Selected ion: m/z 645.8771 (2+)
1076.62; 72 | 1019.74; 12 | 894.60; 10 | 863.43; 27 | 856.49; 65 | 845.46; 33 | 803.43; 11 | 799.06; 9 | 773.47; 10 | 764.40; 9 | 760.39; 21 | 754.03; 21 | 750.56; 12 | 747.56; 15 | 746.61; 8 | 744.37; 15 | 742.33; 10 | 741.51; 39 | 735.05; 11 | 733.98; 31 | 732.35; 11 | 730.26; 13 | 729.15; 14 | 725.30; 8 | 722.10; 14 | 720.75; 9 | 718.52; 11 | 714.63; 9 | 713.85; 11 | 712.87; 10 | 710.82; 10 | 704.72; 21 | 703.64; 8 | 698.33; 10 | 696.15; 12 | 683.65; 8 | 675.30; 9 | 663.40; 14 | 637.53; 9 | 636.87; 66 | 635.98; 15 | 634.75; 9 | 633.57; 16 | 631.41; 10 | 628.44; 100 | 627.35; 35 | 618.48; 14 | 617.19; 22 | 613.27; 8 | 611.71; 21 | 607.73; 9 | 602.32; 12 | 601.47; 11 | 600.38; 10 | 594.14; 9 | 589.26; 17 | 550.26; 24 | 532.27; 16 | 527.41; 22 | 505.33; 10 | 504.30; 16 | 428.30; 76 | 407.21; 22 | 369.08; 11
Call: LTGYDITVPLAK
Confidence: almost certain
Molecular formula: C60H99N13O18
Precursor mass error: +12.8 ppm
Backbone bonds with an ion: 7 of 11
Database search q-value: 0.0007
Protein: Pyruvate dehydrogenase (pdhB, Q4AAL7)
Protein positions: 301-312
Protein's organism: Mesomycoplasma hyopneumoniae
Precursor neutral mass: 1289.740 Da
What each peak is: 407.21 a4, 428.30 y4, 527.41 y5, 532.27 b5-18, 550.26 b5, 628.44 y6, 636.87 prec-18^2, 663.40 b6, 741.51 y7, 742.33 y7 isotope, 764.40 b7, 845.46 b8-18, 856.49 y8, 863.43 b8, 1019.74 y9, 1076.62 y10

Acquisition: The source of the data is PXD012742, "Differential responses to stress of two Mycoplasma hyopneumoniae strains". The study covers Mesomycoplasma hyopneumoniae J and Mesomycoplasma hyopneumoniae 7448. The study compares proteome responses to heat and oxidative stress between a pathogenic (7448) and a non-pathogenic (J) strain of Mycoplasma hyopneumoniae. Cultures of each strain were grown under control or stress conditions, with biological replicates each analysed twice by LC-MS/MS. Experimental condition: strain: 7448; treatment: control (no stress). The sample was digested using trypsin. The fragmentation method was CID, and the measurements were made on LTQ Orbitrap Elite. Fragment tolerance: 0.5 m/z.